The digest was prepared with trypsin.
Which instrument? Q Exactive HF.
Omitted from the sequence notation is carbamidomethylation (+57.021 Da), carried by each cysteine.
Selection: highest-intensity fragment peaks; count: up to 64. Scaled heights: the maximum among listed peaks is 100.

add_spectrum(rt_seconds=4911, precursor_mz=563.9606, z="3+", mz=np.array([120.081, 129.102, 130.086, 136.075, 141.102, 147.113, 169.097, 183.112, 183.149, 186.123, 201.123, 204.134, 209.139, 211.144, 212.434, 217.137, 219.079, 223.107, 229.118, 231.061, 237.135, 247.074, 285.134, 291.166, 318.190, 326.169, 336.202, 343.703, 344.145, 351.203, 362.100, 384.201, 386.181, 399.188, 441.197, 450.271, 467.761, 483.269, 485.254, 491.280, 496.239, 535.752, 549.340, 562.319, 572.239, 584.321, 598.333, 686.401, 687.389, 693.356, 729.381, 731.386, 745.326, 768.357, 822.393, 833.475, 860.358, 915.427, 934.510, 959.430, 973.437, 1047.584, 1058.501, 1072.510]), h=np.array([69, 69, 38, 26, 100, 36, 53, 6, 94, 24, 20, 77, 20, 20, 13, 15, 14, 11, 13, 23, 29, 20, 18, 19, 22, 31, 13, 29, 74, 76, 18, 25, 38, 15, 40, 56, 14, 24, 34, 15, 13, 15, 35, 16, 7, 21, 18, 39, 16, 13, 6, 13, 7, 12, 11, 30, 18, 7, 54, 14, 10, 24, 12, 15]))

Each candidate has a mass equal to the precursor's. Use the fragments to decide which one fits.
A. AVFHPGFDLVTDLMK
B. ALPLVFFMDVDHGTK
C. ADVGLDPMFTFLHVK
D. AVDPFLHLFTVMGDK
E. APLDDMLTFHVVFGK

E

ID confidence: 99%
Fragment ions:
141.102  a2
183.149  internal PL-CO
204.134  y2
351.203  y3
344.145  internal LDD
120.081  imm. F
129.102  y1-H2O
450.271  y4
934.510  y8
169.097  b2
441.197  internal PLDD
686.401  y6
386.181  internal TFH
130.086  y1-NH3
147.113  y1
549.340  y5
485.254  internal TFHV
326.169  internal PLD
833.475  y7
237.135  internal HV
343.703  y6^2
384.201  internal FHV
483.269  internal FHVV
186.123  y2-H2O
231.061  internal DD
211.144  internal PL
201.123  internal LD-CO
247.074  internal DM
209.139  internal HV-CO
285.134  internal FH
362.100  internal DDM
219.079  internal DM-CO
467.761  y8^2
229.118  internal LD
336.202  internal HVV
572.239  internal PLDDM